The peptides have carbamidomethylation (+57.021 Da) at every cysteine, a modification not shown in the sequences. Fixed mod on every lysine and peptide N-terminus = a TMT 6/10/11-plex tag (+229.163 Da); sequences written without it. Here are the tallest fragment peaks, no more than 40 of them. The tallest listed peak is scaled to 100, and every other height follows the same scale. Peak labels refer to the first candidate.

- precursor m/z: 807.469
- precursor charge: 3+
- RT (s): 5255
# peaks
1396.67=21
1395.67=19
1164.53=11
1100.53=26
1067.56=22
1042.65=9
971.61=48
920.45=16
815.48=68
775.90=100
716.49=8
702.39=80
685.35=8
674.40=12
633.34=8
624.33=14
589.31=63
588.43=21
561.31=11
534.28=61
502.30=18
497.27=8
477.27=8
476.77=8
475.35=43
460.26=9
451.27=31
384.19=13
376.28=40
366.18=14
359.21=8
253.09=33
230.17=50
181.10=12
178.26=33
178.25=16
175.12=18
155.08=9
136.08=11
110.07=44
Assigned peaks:
y1+ +K: 376.28
y2+ +V: 475.35
y3+ +I: 588.43
y4+ +Q: 716.49
y7+ +PGT: 971.61
y8+ +A: 1042.65
b1+ +E: 359.21
b2+ +T: 460.26
b3+ +E: 589.31
b4+ +I: 702.39
b5+ +I: 815.48
b6++ +H: 476.77
b7+ +D: 1067.56
b7++: 534.28
b9++ +PT: 633.34
b9-H2O++: 624.33
a3+: 561.31
a4+: 674.40
int. PG: 155.08
int. HD: 253.09
int. IHD: 366.18
int. PGTQ: 384.19
int. PGTQI: 497.27
imm. H: 110.07
cleaved tag: 230.17
b6++ 13C: 477.27
Putative peptide: ETEIIHDPTLAPGTQIVK, confident, 99%
Molecular formula: C103[13C]8H184N24[15N]2O33
Explained intensity: 68%
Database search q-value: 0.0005
Protein match: VanW family protein (Dhaf_4437, B8FVP0)
Location: 384-401
Taxon: Desulfitobacterium hafniense
Measured neutral mass: 2419.385 Da

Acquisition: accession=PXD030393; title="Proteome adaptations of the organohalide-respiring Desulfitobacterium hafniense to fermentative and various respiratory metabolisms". Species: Desulfitobacterium hafniense DCB-2. The sample: strain: DCB-2; material: cells; extract: OFF-Gel peptide fraction; fraction: 02. Proteins were proteolysed with trypsin. For these measurements the instrument was Orbitrap Fusion Lumos and fragmentation was done by HCD.